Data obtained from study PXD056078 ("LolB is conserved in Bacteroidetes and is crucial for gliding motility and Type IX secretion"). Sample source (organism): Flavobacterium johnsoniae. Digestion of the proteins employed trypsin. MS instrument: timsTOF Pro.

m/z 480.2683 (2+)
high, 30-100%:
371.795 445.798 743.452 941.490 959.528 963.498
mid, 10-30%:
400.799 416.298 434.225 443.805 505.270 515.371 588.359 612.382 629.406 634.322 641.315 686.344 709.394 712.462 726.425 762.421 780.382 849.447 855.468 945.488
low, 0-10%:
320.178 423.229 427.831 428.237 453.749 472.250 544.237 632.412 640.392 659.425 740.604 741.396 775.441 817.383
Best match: SENNVIKR
Confidence in the match: 99%
Modifications: none
Elemental formula: C39H70N14O14
Theoretical neutral mass: 958.5196 Da
Precursor mass error: +2.6 ppm
Explained intensity: 35%
Cleavages seen: 4 of 7
Order not shown by the fragments: S1-E2, I6-R8
Fragment matches: 959.528 p; 743.452 y6; 629.406 y5; 416.298 y3; 726.425 y6-17; 515.371 y4; 612.382 y5-17; 855.468 y7-17; 544.237 b5; 428.237 y7-17^2